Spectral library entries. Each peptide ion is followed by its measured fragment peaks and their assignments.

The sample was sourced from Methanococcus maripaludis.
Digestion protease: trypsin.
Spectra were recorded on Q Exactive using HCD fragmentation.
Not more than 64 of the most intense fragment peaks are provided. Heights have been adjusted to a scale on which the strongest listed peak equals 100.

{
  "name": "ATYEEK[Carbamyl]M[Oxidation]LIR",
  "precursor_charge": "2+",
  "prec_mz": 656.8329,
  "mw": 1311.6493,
  "mz": [100.08, 127.09, 136.08, 145.10, 173.09, 173.13, 175.12, 201.12, 232.14, 237.12, 265.12, 266.15, 284.16, 288.20, 293.11, 318.15, 339.20, 387.21, 401.29, 432.23, 450.24, 459.22, 459.27, 463.23, 474.24, 482.76, 484.33, 495.75, 517.29, 539.30, 543.30, 548.32, 549.29, 553.30, 569.28, 582.81, 586.30, 595.80, 603.33, 604.32, 622.33, 635.33, 702.40, 719.42, 750.43, 776.41, 784.47, 793.43, 805.46, 831.44, 848.47, 870.51, 881.47, 891.45, 896.49, 913.51, 917.43, 924.47, 934.47, 947.48, 960.48, 977.51, 990.49, 1035.50],
  "RelativeIntensity": [10.9, 16.8, 100.0, 22.3, 16.9, 75.6, 56.0, 26.3, 14.7, 16.0, 21.7, 13.6, 7.6, 21.8, 18.0, 16.9, 16.9, 9.3, 10.7, 19.5, 8.8, 7.9, 19.4, 9.2, 10.7, 9.2, 9.0, 12.6, 9.6, 7.5, 8.9, 12.5, 13.4, 8.0, 12.4, 80.7, 12.7, 62.5, 7.2, 54.7, 96.9, 9.5, 7.3, 8.1, 13.4, 7.7, 9.1, 9.7, 7.3, 17.0, 14.6, 7.4, 8.6, 7.2, 7.5, 8.6, 7.3, 10.0, 12.9, 7.2, 13.9, 14.1, 13.5, 8.4],
  "assignment": ["", "", "immonium Y", "a2", "b2", "", "y1", "", "", "", "", "", "", "y2", "", "b3-H2O", "", "", "y3", "K[Carbamyl]M[Oxidation]L internal", "", "", "", "", "", "", "y4-CH4SO", "", "", "", "", "y4", "", "", "", "", "", "", "", "", "", "", "y5-NH3", "y5", "", "", "y6-CH4SO", "", "", "y6-NH3", "y6", "", "", "", "", "y7-CH4SO", "", "", "", "", "y7-NH3", "y7", "", ""]
}
Estimated confidence: 0.90